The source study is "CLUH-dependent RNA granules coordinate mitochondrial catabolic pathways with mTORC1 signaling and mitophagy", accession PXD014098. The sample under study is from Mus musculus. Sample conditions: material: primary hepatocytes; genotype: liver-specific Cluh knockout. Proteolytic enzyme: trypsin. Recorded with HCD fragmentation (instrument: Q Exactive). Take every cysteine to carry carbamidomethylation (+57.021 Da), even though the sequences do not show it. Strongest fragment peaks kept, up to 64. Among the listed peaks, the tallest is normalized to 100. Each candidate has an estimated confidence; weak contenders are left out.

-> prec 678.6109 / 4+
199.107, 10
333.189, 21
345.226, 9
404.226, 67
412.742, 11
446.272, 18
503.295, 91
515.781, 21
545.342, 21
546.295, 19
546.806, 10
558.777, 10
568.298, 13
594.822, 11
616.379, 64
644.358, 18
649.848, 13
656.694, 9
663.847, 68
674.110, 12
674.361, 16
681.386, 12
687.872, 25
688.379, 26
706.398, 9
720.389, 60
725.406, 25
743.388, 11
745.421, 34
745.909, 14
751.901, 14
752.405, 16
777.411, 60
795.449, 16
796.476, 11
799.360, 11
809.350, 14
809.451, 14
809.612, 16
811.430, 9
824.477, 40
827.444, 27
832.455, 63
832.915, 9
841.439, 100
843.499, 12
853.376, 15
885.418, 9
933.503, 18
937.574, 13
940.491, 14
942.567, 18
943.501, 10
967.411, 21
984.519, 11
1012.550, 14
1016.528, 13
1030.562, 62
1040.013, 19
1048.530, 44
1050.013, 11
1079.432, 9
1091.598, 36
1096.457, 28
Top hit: GLDRM[Oxidation]EERLPILNQPTSEIVASAR [99%]
Modifications: oxidation on M5; Mass error: +2.7 ppm; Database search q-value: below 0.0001; Protein: Perilipin-2 (Plin2, P43883); Residues: 86-109; Neutral mass: 2710.414 Da; Order not fixed by the main ion series: G1-L9, P10-I11, S22-R24
Assignments:
199.11,int(PT)
333.19,y3
404.23,y4
503.30,y5
515.78,y10++
558.78,b9++
616.38,y6
663.85,b11++
674.11,prec-H2O++++
674.36,prec-H2O++++ M+1
720.39,b12++
745.42,y7
777.41,b13++
832.46,y8
841.44,b14++
933.50,y9
940.49,b16++
1012.55,y10-H2O
1030.56,y10
1040.01,b18-NH3++
1048.53,b18++